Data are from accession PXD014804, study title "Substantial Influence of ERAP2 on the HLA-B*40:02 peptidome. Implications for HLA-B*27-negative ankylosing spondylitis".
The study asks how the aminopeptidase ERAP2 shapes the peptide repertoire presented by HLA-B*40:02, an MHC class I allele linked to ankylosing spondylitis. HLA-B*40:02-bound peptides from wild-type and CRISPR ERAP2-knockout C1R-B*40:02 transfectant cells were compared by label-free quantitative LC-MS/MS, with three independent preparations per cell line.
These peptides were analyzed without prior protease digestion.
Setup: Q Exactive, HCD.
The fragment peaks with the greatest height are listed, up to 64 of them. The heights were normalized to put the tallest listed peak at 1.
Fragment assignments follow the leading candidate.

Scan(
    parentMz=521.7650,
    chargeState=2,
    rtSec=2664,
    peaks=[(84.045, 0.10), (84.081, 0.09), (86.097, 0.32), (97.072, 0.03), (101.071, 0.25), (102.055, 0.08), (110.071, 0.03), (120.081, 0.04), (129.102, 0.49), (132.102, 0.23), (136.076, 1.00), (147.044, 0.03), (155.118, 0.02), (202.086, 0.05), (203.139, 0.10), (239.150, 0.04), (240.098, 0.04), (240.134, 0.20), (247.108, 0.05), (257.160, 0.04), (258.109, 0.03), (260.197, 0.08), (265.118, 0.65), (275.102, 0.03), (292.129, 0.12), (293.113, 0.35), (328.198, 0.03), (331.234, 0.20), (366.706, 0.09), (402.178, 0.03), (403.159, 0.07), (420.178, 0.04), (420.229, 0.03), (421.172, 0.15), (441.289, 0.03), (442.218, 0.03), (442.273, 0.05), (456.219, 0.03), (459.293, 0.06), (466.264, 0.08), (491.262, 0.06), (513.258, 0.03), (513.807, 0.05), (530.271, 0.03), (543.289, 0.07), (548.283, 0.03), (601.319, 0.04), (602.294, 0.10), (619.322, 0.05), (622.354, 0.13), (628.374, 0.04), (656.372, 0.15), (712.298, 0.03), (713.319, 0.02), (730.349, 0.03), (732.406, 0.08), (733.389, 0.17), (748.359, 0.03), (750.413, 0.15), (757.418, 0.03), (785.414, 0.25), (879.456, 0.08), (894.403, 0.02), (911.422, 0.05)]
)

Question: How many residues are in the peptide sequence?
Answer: Residue count: 8.

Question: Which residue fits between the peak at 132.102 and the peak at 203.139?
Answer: A residue mass of 71.037, that of alanine (A), matches the observed gap of 71.037.

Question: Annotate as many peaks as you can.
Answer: immonium E-H2O 84.045, immonium K-NH3 84.081, immonium L/I 86.097, immonium Q 101.071, immonium E 102.055, y1 132.102, immonium Y 136.076, y2 203.139, EQ-H2O internal 240.098, QK internal 257.160, EQ internal 258.109, a2 265.118, b2-H2O 275.102, QY internal 292.129, b2 293.113, QKA internal 328.198, y3 331.234, b3-H2O 403.159, b3 421.172, b7++ 456.219, y4 459.293, YQKA internal 491.262, QYQK internal 548.283, y5 622.354, b5 712.298, y6-NH3 733.389, y6 750.413, y7 879.456, b7-NH3 894.403, b7 911.422

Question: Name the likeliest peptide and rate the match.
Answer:
  YEQYQKAL 99%

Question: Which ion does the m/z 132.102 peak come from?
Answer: m/z 132.102 is assigned as y1, that is, the last residue (L), charge 1+.

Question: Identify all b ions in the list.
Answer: b2, b3, b5 and b7.